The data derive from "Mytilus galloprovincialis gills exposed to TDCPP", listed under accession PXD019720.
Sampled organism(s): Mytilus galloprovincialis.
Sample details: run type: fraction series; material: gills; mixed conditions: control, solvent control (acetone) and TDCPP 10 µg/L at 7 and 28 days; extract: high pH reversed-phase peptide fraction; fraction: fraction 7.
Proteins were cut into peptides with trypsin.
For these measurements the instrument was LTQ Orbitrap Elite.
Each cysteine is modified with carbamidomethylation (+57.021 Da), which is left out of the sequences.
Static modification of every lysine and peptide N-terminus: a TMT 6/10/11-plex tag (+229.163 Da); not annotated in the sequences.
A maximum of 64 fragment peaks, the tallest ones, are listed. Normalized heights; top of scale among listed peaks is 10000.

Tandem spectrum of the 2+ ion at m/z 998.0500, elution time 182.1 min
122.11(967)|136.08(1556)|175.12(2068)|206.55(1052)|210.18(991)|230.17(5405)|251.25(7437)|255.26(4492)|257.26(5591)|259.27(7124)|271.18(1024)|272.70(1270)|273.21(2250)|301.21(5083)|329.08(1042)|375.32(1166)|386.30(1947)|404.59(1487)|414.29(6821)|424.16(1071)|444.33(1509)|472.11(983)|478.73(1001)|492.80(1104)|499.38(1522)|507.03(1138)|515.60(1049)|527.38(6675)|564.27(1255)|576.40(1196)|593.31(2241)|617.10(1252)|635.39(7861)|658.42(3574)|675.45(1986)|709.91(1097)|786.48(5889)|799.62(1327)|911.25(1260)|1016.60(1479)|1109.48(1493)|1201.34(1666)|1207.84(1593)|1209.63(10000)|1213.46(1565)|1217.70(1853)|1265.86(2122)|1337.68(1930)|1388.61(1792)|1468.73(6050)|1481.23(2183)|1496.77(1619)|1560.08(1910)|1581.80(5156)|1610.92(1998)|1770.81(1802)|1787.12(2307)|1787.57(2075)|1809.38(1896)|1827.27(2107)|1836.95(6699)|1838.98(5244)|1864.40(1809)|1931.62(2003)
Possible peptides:
1. ALLMQPAQYDAYLLR	99%
PTMs: only the fixed ones; Calculated monoisotopic mass: 1994.0862 Da; Precursor neutral mass: 1994.085 Da; Order taken from the database: P6-D10, A11-L14
Ion assignments:
122.11(967) "none"|136.08(1556) "Imm-Y"|175.12(2068) "y1"|206.55(1052) "none"|210.18(991) "none"|230.17(5405) "intact tag"|251.25(7437) "none"|255.26(4492) "none"|257.26(5591) "none"|259.27(7124) "none"|271.18(1024) "y2-NH3"|272.70(1270) "none"|273.21(2250) "a1"|301.21(5083) "b1"|329.08(1042) "none"|375.32(1166) "none"|386.30(1947) "a2"|404.59(1487) "none"|414.29(6821) "b2"|424.16(1071) "none"|444.33(1509) "none"|472.11(983) "none"|478.73(1001) "none"|492.80(1104) "none"|499.38(1522) "a3"|507.03(1138) "none"|515.60(1049) "none"|527.38(6675) "b3"|564.27(1255) "none"|576.40(1196) "none"|593.31(2241) "none"|617.10(1252) "none"|635.39(7861) "y5"|658.42(3574) "b4"|675.45(1986) "none"|709.91(1097) "none"|786.48(5889) "b5"|799.62(1327) "none"|911.25(1260) "none"|1016.60(1479) "none"|1109.48(1493) "none"|1201.34(1666) "none"|1207.84(1593) "none"|1209.63(10000) "y10"|1213.46(1565) "none"|1217.70(1853) "none"|1265.86(2122) "none"|1337.68(1930) "none"|1388.61(1792) "none"|1468.73(6050) "y12"|1481.23(2183) "none"|1496.77(1619) "none"|1560.08(1910) "none"|1581.80(5156) "y13"|1610.92(1998) "none"|1770.81(1802) "none"|1787.12(2307) "none"|1787.57(2075) "none"|1809.38(1896) "none"|1827.27(2107) "none"|1836.95(6699) "none"|1838.98(5244) "none"|1864.40(1809) "none"|1931.62(2003) "none"